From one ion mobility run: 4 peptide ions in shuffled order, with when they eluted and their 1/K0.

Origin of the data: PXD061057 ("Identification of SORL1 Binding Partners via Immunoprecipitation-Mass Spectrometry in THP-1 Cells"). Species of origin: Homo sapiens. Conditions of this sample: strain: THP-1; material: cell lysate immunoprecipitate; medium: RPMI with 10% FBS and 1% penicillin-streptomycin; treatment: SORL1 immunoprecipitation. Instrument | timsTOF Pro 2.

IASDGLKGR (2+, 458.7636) RT 6.4 min; 1/K0 = 0.817
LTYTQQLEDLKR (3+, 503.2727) RT 19.0 min; 1/K0 = 0.789
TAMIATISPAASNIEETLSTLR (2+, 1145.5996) RT 40.2 min; 1/K0 = 1.286
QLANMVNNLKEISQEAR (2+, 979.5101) RT 26.9 min; 1/K0 = 1.212